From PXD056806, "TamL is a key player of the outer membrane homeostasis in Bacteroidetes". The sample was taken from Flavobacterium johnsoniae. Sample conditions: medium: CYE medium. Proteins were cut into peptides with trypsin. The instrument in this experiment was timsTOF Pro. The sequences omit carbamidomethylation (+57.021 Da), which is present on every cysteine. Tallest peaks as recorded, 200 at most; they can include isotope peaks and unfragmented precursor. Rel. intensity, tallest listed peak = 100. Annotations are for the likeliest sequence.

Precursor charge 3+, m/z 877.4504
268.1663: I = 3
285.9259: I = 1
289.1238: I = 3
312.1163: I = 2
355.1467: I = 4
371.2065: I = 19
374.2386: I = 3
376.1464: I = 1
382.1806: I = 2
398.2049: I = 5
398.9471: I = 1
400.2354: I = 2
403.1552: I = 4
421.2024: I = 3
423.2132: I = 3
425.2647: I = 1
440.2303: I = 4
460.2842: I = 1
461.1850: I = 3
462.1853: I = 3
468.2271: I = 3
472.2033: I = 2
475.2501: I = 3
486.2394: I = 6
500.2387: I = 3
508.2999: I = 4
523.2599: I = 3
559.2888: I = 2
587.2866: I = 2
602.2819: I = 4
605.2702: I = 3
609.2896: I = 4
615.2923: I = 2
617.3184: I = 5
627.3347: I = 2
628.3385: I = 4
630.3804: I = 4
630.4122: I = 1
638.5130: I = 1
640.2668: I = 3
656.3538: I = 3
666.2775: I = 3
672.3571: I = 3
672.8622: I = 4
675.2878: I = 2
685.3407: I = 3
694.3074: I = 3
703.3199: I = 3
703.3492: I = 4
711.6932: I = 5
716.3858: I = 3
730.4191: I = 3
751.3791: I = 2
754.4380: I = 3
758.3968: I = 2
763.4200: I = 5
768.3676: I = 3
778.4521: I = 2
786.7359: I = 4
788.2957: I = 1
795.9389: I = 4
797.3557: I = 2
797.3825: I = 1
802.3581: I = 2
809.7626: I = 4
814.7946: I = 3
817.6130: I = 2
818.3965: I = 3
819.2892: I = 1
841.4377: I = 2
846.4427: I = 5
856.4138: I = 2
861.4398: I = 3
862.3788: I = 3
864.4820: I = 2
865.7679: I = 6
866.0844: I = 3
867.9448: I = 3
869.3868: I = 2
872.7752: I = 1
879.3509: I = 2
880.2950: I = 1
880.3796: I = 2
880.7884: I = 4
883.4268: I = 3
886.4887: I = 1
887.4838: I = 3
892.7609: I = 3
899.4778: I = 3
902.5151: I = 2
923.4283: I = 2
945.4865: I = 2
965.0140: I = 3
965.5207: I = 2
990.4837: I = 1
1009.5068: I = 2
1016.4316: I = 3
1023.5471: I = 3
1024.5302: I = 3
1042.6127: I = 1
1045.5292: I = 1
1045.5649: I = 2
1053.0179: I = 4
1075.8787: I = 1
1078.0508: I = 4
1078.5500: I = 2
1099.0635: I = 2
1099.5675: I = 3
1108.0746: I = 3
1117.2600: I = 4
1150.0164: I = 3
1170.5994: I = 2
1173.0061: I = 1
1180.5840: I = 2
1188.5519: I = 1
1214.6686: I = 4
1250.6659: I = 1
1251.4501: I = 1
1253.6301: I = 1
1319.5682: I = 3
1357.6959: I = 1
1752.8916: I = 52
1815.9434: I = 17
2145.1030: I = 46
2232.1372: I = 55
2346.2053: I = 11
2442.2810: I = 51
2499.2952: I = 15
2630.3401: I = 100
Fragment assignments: 374.2386 y3 | 617.3184 y5 | 716.3858 y6 | 886.4887 y8 | 1214.6686 y11 | 672.3571 y12^2 | 1815.9434 y16 | 965.0140 y17^2 | 2145.1030 y19 | 2232.1372 y20 | 2442.2810 y22 | 2499.2952 y23 | 486.2394 b5 | 587.2866 b6 | 1188.5519 b11 | 899.4778 y16-18^2 | 1108.0746 y20-17^2 | 468.2271 b5-18 | 797.3825 b8-18 | 559.2888 a6 | 2630.3401 prec | 268.1663 int GPI | 602.2819 int PEFVE | 627.3347 int PISTDL | 672.8622 y12^2 isotope | 965.5207 y17^2 isotope
Peptide: MGPISTDLPEFVEAEKAVVDQINK
Match confidence: very high
Formula: C116H188N28O39S
Precursor error: -0.6 ppm
Intensity explained: 50%
Backbone bonds with an ion: 14 of 23
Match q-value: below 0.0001
Source protein: succinate dehydrogenase (SAMN05444388_109143, A0A1M5S6G5)
Stretches of unproven order: P3-I4, P9-F11, A14-K16, A17-V18, D20-Q21, I22-K24